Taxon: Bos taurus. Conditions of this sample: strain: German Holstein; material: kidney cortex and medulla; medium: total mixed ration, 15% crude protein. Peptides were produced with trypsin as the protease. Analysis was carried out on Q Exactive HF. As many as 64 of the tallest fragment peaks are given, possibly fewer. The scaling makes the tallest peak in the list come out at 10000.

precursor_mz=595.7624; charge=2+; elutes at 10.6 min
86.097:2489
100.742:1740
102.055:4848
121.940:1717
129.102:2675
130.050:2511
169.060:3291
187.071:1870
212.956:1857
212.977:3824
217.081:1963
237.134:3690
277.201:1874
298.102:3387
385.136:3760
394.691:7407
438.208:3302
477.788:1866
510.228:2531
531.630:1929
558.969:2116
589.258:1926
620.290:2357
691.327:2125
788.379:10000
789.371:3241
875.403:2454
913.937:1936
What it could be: {"EGESPAENETK": 0.99}
Modified residues: none | Molecular formula: C47H75N13O23 | Share of listed intensity explained: 58% | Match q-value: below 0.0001 | From protein: SDPR protein (CAVIN2, Q17QZ6) | Species: Bos taurus | Order not shown by the fragments: E1-G2, E7-K11
Assigned peaks: a1 = 102.055, y1-H2O = 129.102, b2-H2O = 169.060, b2 = 187.071, int. ES = 217.081, b3-H2O = 298.102, b4-H2O = 385.136, y7++ = 394.691, y8++ = 438.208, y5 = 620.290, y6 = 691.327, y7 = 788.379, y8 = 875.403